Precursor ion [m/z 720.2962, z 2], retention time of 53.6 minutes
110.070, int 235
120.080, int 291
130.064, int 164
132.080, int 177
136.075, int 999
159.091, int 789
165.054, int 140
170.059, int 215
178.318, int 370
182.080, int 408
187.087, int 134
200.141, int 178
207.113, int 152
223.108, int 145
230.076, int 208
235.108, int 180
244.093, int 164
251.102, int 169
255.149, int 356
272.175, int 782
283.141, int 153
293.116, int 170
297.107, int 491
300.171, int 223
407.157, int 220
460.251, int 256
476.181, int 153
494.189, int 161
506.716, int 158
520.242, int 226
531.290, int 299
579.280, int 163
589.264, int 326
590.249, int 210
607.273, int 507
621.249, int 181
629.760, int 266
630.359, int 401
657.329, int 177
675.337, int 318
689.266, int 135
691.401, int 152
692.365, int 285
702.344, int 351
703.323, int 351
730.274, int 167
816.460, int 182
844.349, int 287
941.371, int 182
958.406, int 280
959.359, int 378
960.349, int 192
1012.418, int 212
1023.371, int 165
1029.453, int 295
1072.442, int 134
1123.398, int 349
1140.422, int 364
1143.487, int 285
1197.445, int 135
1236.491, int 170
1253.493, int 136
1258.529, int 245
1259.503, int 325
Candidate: WLDEHYNANDY [0.99]
Mods: none | Chemical formula: C65H82N16O22 | Monoisotopic mass: 1438.5790 Da | Share of listed intensity explained: 44% | Cleavages seen: 7 of 10 | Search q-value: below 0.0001 | Measured neutral mass: 1438.578 Da | Termini: one end was not made by the enzyme | Order not fixed by the main ion series: D3-Y6
Matched peaks: immonium Y at 136.075, immonium W at 159.091, a2 at 272.175, y2 at 297.107, y1 at 182.080, y9 at 1140.422, y9-NH3 at 1123.398, b8 at 1029.453, b6 at 844.349, b9 at 1143.487, b7 at 958.406, b10++ at 629.760, b10 at 1258.529, immonium H at 110.070, b2 at 300.171, b8-NH3 at 1012.418, int. ND at 230.076, b7-NH3 at 941.371, b10-NH3++ at 621.249, y10-NH3 at 1236.491, b8-NH3++ at 506.716, y10 at 1253.493

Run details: Organisms in this study: Yarrowia lipolytica and Rhodotorula toruloides. The sample: strain: IFO0880; material: cells; method: label-free data-dependent acquisition, Orbitrap Fusion Lumos. Proteolytic enzyme: trypsin. Fragmentation type: HCD.